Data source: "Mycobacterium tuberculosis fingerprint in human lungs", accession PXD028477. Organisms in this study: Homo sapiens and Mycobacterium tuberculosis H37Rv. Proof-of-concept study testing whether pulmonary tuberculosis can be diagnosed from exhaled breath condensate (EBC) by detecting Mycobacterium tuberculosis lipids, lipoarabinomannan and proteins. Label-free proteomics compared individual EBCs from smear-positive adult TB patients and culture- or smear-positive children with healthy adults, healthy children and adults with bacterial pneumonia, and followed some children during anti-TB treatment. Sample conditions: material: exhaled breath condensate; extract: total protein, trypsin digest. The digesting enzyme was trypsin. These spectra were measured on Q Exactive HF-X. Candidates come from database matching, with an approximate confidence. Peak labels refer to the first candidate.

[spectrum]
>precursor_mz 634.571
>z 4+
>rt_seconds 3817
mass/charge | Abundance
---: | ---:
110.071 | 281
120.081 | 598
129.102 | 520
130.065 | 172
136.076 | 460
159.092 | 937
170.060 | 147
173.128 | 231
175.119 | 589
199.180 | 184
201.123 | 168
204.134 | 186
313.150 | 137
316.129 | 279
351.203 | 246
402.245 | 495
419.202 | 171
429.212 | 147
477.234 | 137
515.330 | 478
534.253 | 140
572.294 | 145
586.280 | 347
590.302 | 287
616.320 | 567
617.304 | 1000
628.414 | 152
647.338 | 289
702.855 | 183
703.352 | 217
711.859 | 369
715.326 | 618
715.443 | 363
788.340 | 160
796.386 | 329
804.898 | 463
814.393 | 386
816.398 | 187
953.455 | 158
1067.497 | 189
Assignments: 110.071 (imm. H); 120.081 (imm. F); 129.102 (y1-H2O); 159.092 (imm. W); 201.123 (a2); 204.134 (y2); 316.129 (int(WE)); 351.203 (y3); 429.212 (int(IWE)); 477.234 (y8++); 534.253 (y9++); 617.304 (y5); 647.338 (y11++); 702.855 (y12-H2O++); 703.352 (y12-NH3++); 711.859 (y12++); 715.326 (b7); 796.386 (b8-H2O); 804.898 (y13++); 814.393 (b8); 816.398 (y7); 953.455 (y8); 1067.497 (y9)
Plausible peptides:
1. [+27.9949]-TVGGKEDVIWELLNHAQEHFGK (very low, 25%)
2. TVGGK[+27.9949]EDVIWELLNHAQEHFGK (very low, 20%)
Too few site-determining ions to place the modification firmly.
Neutral mass: 2534.255 Da